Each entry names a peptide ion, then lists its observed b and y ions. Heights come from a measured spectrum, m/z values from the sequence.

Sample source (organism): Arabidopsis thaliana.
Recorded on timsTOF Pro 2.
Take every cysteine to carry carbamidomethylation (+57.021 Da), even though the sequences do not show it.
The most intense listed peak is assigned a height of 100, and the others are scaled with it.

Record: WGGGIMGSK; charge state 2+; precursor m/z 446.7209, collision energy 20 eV
234.145   100 = y2
422.207   52 = y4
592.312   54 = y6
649.334   35 = y7
706.355   74 = y8

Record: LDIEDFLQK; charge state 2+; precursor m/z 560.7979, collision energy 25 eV
342.202   77 = b3
535.324   100 = y4
650.351   53 = y5
733.340   84 = b6
779.393   89 = y6
892.477   81 = y7
1007.504   62 = y8

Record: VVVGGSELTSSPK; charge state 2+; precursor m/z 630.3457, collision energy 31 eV
519.277   100 = y5
632.361   29 = y6
905.457   18 = y9
962.479   60 = y10
1061.547   59 = y11

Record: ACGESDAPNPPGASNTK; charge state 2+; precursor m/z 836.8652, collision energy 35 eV
505.171   73 = b5
577.294   83 = y6
620.198   68 = b6
674.347   61 = y7
691.235   16 = b7
771.400   100 = y8
902.331   37 = b9
982.495   54 = y10
999.384   69 = b10

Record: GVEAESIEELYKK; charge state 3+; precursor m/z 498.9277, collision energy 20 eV
569.803   100 = y9++
605.322   88 = y10++
669.843   71 = y11++
680.398   89 = y5
809.440   43 = y6
922.524   65 = y7
1009.556   46 = y8
1209.636   20 = y10

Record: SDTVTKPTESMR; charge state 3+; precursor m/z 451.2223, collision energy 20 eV
304.114   56 = b3
393.191   52 = y3
475.242   67 = y8++
524.776   54 = y9++
575.300   100 = y10++
623.282   27 = y5
720.334   36 = y6
848.429   19 = y7
949.477   34 = y8

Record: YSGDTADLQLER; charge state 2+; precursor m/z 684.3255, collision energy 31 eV
251.103   71 = b2
308.124   100 = b3
417.246   68 = y3
423.151   77 = b4
524.199   85 = b5
545.304   34 = y4
595.236   61 = b6
658.388   29 = y5
710.263   22 = b7
773.415   94 = y6
844.452   42 = y7
945.500   27 = y8
1060.527   30 = y9
1117.548   93 = y10
1204.580   74 = y11

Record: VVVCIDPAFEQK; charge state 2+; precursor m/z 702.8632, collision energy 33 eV
199.144   89 = b2
275.171   100 = y2
404.214   42 = y3
458.243   53 = b4
551.282   11 = y4
686.354   24 = b6
719.372   37 = y6
834.399   50 = y7
947.483   40 = y8
1107.514   33 = y9
1206.582   30 = y10

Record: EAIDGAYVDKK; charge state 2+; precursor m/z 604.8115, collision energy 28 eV
275.208   23 = y2
314.171   62 = b3
390.235   49 = y3
489.303   66 = y4
652.366   43 = y5
720.320   40 = b7
723.404   38 = y6
780.425   100 = y7
895.452   93 = y8
934.415   28 = b9
1008.536   38 = y9

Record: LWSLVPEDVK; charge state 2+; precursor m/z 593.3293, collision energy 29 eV
246.181   88 = y2
587.304   61 = y5
686.372   72 = y6
799.456   100 = y7
886.488   57 = y8
1072.567   44 = y9

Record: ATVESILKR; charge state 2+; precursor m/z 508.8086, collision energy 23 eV
416.298   100 = y3
529.382   73 = y4
616.414   42 = y5
745.457   67 = y6
844.525   36 = y7
945.573   36 = y8